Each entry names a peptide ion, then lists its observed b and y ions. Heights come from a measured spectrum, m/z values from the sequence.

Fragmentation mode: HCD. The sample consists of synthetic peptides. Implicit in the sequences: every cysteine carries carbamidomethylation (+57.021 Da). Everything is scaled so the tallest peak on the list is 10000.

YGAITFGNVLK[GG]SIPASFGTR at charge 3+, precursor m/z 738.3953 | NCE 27
    221.09  700 = b2
    292.13  1400 = b3
    333.19  100 = y3
    368.19  1400 = y7++
    405.21  400 = b4
    480.26  100 = y4
    506.26  200 = b5
    567.29  400 = y5
    589.32  200 = y10++
    638.33  300 = y6
    645.86  200 = y11++
    653.33  200 = b6
    683.36  200 = b12++
    695.40  100 = y12++
    735.38  10000 = y7
    780.93  200 = y14++
    824.39  100 = b8
    848.46  400 = y8
    854.46  200 = y15++
    904.99  500 = y16++
    923.46  400 = b9
    935.49  800 = y9
    961.53  300 = y17++
    1036.55  500 = b10
    1177.63  200 = y10
    1290.72  100 = y11

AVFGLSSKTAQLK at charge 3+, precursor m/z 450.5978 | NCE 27
    147.11  300 = y1
    171.11  1300 = b2
    260.20  300 = y2
    318.18  200 = b3
    431.75  600 = y8++
    459.29  100 = y4
    488.29  600 = b5
    516.81  2500 = y10++
    560.34  400 = y5
    575.32  800 = b6
    590.34  10000 = y11++
    602.34  500 = b12++
    639.87  400 = y12++
    688.44  200 = y6
    775.47  500 = y7
    862.50  900 = y8
    975.58  100 = y9
    1032.60  100 = y10

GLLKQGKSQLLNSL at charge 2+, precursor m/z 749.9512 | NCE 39
    132.10  2200 = y1
    171.11  10000 = b2
    219.13  6602 = y2
    284.20  3799 = b3
    333.18  1500 = y3
    406.75  700 = b8++
    412.29  1100 = b4
    446.26  300 = y4
    470.78  1000 = b9++
    527.32  1000 = b10++
    540.35  4500 = b5
    583.87  200 = b11++
    640.89  100 = b12++
    684.40  300 = b13++
    725.47  1100 = b7
    812.50  700 = b8
    902.53  300 = y8
    940.56  900 = b9
    959.55  700 = y9
    1053.64  1100 = b10
    1087.61  200 = y10
    1166.73  500 = b11
    1215.71  600 = y11
    1328.79  100 = y12

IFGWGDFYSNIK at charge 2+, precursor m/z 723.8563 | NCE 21
    147.11  500 = y1
    260.20  200 = y2
    261.16  4900 = b2
    318.18  2000 = b3
    374.24  300 = y3
    461.27  900 = y4
    504.26  1600 = b4
    561.28  300 = b5
    565.27  500 = y9++
    593.78  1801 = y10++
    624.34  800 = y5
    667.31  4500 = y11++
    676.31  300 = b6
    771.40  900 = y6
    823.38  300 = b7
    886.43  1000 = y7
    943.45  6499 = y8
    986.44  300 = b8
    1129.53  1700 = y9
    1186.55  10000 = y10
    1300.60  300 = b11
    1333.62  900 = y11

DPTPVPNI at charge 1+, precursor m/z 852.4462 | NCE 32
    213.09  1100 = b2
    246.14  900 = y2
    314.13  2400 = b3
    343.20  10000 = y3
    411.19  1500 = b4
    442.27  200 = y4
    510.26  2100 = b5
    539.32  1100 = y5
    640.37  200 = y6